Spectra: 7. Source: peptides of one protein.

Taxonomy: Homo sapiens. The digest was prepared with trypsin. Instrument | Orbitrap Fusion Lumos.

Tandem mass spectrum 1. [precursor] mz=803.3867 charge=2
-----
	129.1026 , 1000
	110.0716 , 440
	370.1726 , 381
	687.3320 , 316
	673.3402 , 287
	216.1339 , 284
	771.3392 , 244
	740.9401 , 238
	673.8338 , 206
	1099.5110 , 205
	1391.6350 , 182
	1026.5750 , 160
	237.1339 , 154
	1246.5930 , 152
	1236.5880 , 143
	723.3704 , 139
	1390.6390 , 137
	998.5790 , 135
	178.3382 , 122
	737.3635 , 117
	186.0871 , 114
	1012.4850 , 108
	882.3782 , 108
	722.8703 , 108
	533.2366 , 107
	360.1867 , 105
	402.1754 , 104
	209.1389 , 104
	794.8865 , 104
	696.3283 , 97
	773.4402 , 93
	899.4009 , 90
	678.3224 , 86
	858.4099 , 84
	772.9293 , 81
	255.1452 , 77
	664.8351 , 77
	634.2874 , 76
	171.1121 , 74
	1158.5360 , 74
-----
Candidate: SKGSFSIQHTYHVD [near certain, 99%]
What each peak is: y3 = 370.1726, y4 = 533.2366, y5 = 634.2874, y6 = 771.3392, y7 = 899.4009, y8 = 1012.4850, y9 = 1099.5110, y10 = 1246.5930, y12 = 1390.6390, b2 = 216.1339, b4 = 360.1867, b11 = 1236.5880, b12^2 = 687.3320, y7-17 = 882.3782, b3-18 = 255.1452, b12-18^2 = 678.3224, prec-17^2 = 794.8865, int(HV-28) = 209.1389, int(HV) = 237.1339, int(HTY) = 402.1754, imm H = 110.0716, y12 iso1 = 1391.6350

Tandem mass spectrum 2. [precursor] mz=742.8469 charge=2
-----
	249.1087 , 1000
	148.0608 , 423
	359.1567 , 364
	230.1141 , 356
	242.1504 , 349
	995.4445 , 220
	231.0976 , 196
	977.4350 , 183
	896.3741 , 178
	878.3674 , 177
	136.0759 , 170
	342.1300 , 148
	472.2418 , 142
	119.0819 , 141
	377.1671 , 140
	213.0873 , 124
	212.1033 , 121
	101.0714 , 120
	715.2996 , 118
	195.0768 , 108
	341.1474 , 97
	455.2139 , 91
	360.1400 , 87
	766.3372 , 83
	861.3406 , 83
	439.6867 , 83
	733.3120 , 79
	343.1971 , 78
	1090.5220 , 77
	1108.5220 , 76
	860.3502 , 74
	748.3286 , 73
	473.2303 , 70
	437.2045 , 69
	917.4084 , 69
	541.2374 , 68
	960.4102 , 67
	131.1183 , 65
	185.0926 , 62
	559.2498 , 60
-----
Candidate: TQGGSQSSYVLQTE [near certain, 99%]
What each peak is: y1 = 148.0608, y2 = 249.1087, y3 = 377.1671, b2 = 230.1141, b6 = 559.2498, b8 = 733.3120, b9 = 896.3741, b10 = 995.4445, b11 = 1108.5220, y2-18 = 231.0976, y3-18 = 359.1567, y3-17 = 360.1400, y4-18 = 472.2418, b2-18 = 212.1033, b2-17 = 213.0873, b6-18 = 541.2374, b8-18 = 715.2996, b9-18 = 878.3674, b10-18 = 977.4350, b11-18 = 1090.5220, int(LQ) = 242.1504, int(LQT) = 343.1971, int(SSYV) = 437.2045, imm Q = 101.0714, imm Y = 136.0759

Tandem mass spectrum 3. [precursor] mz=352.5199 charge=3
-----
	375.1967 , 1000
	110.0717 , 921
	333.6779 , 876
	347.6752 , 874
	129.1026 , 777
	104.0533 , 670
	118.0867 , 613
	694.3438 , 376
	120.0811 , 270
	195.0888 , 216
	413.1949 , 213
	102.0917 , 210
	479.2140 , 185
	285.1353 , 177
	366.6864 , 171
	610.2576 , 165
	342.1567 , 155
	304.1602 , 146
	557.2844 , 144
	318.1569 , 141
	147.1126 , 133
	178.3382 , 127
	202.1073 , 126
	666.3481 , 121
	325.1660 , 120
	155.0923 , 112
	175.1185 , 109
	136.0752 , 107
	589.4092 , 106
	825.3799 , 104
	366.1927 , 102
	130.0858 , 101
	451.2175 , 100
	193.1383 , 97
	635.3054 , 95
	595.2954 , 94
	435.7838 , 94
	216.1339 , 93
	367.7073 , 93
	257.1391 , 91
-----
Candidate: SKGHFHMIV [near certain, 98%]
What each peak is: y1 = 118.0867, b2 = 216.1339, b5 = 557.2844, b6 = 694.3438, b6^2 = 347.6752, b7 = 825.3799, b7^2 = 413.1949, a6 = 666.3481, int(GH) = 195.0888, int(HF-28) = 257.1391, int(HF) = 285.1353, int(GHF) = 342.1567, int(GHFH) = 479.2140, imm M = 104.0533, imm H = 110.0717, imm F = 120.0811

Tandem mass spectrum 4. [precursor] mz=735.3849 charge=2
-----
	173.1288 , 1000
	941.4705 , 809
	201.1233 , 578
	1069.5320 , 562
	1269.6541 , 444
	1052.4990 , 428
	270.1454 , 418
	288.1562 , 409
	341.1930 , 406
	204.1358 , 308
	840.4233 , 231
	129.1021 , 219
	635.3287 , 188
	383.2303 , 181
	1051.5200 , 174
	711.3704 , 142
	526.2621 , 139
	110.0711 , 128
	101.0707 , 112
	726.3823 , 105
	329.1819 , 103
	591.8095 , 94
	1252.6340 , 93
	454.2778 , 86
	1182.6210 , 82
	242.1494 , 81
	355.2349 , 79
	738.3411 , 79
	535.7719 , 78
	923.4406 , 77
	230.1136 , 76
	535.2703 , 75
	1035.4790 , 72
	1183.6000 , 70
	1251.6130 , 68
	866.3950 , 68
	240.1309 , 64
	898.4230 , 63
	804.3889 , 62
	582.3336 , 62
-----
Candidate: SISIQTEEQIHGK [near certain, 99%]
What each peak is: y2 = 204.1358, y3 = 341.1930, y4 = 454.2778, y5 = 582.3336, y6 = 711.3704, y7 = 840.4233, y8 = 941.4705, y9 = 1069.5320, y9^2 = 535.2703, y10 = 1182.6210, y10^2 = 591.8095, y11 = 1269.6541, y11^2 = 635.3287, b2 = 201.1233, b3 = 288.1562, y1-18 = 129.1021, y9-18 = 1051.5200, y9-17 = 1052.4990, y9-18^2 = 526.2621, y11-18 = 1251.6130, y11-17 = 1252.6340, b3-18 = 270.1454, b4-18 = 383.2303, a2 = 173.1288, prec-18^2 = 726.3823, int(QT) = 230.1136, int(IQ) = 242.1494, int(SIQ) = 329.1819, imm Q = 101.0707, imm H = 110.0711, y9^2 iso1 = 535.7719

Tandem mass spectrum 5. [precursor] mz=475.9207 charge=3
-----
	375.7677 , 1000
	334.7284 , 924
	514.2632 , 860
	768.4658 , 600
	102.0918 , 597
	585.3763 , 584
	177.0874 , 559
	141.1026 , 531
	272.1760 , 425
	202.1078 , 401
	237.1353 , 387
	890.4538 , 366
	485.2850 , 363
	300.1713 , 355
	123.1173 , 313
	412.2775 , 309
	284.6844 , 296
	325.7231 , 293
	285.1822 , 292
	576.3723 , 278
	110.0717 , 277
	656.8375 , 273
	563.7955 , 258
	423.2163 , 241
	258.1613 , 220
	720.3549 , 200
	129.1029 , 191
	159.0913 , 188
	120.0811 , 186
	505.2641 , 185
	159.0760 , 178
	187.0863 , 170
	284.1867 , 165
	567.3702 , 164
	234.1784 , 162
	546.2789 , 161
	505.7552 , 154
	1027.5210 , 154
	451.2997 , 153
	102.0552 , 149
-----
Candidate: LWVHGLSKEQASA [near certain, 99%]
What each peak is: y2 = 177.0874, y7 = 720.3549, y9 = 890.4538, y10 = 1027.5210, y10^2 = 514.2632, y11^2 = 563.7955, y12^2 = 656.8375, b2 = 300.1713, y2-18 = 159.0760, y10-17^2 = 505.7552, a2 = 272.1760, int(WVH) = 423.2163, imm E = 102.0552, imm H = 110.0717, imm W = 159.0913

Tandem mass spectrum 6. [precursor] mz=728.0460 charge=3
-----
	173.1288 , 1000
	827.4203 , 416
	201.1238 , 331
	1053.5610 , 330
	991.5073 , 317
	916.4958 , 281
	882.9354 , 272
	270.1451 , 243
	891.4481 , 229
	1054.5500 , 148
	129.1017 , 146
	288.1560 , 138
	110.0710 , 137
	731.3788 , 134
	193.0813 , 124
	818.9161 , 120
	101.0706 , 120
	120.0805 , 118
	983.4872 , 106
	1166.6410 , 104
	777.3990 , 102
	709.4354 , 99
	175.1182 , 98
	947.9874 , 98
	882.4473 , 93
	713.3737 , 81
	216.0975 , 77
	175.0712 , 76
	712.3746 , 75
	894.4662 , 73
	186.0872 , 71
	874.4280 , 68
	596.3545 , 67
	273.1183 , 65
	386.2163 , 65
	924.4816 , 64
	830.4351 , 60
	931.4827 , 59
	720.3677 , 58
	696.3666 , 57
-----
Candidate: SISIQTEEQIHGKSQNQVR [near certain, 99%]
What each peak is: y1 = 175.1182, y6 = 731.3788, y8 = 916.4958, y9 = 1053.5610, y10 = 1166.6410, y12^2 = 712.3746, y14^2 = 827.4203, y15^2 = 891.4481, y16^2 = 947.9874, y17^2 = 991.5073, b2 = 201.1238, b3 = 288.1560, y6-18 = 713.3737, y15-17^2 = 882.9354, b3-18 = 270.1451, a2 = 173.1288, int(SQ) = 216.0975, imm Q = 101.0706, imm H = 110.0710

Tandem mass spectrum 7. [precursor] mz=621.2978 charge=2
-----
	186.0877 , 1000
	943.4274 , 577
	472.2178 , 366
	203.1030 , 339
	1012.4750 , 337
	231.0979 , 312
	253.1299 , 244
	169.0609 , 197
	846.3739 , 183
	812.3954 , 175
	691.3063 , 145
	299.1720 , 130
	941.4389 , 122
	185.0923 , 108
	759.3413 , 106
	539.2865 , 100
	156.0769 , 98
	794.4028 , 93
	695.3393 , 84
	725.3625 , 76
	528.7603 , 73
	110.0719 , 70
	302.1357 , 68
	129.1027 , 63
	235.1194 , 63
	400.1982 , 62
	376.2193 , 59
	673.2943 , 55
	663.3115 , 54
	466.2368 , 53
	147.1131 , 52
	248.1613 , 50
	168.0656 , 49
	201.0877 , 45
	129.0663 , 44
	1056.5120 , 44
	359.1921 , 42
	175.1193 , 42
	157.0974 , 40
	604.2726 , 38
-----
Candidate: GQLPSGSSQFPH [near certain, 99%]
What each peak is: y1 = 156.0769, y2 = 253.1299, y3 = 400.1982, y7 = 759.3413, y8 = 846.3739, y9 = 943.4274, y9^2 = 472.2178, y10 = 1056.5120, y10^2 = 528.7603, b2 = 186.0877, b3 = 299.1720, y2-18 = 235.1194, b2-17 = 169.0609, int(PS-28) = 157.0974, int(PS) = 185.0923, imm H = 110.0719

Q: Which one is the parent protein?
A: Semenogelin-2 (SEMG2, Q02383).

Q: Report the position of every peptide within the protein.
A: GQLPSGSSQFPH (30-41), SKGSFSIQHTYHVD (59-72), SKGHFHMIV (119-127), LWVHGLSKEQASA (166-178), TQGGSQSSYVLQTE (186-199), SISIQTEEQIHGK (373-385), SISIQTEEQIHGKSQNQVR (373-391).

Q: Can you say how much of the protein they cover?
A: Coverage: 81 of 582 residues, 14%.